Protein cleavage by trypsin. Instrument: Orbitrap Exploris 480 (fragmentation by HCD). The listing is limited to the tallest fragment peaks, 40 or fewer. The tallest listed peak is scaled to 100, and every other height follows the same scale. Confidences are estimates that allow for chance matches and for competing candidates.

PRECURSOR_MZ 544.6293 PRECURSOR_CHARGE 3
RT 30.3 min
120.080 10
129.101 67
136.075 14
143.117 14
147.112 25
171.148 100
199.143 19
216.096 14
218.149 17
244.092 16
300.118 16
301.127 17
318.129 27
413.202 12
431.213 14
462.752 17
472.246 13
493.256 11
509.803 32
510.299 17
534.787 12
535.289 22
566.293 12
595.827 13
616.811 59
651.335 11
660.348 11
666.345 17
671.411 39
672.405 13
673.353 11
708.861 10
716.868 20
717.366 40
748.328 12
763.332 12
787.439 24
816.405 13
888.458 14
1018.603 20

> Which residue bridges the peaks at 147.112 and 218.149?
Measured gap 71.037 versus residue mass 71.037: a match to alanine (A).

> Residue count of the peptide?
A total of 16 residues.

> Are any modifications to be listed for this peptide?
Modifications to report: none.

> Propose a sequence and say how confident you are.
VVNEGDPIHPGSVLAK (99%)

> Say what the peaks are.
a2 = 171.148, y1-H2O = 129.101, y14++ = 717.366, y7 = 671.411, y10++ = 509.803, y1 = 147.112, y10 = 1018.603, b2 = 199.143, y2 = 218.149, y12++ = 595.827, y13++ = 660.348, y14-NH3++ = 708.861

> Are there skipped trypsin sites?
None.

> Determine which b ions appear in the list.
b2.

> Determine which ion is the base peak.
m/z 171.148 corresponds to a2, i.e. the first 2 residues (VV), charge 1+, minus CO.

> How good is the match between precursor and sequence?
Calculated m/z 544.6299 implies an error of -1.1 ppm.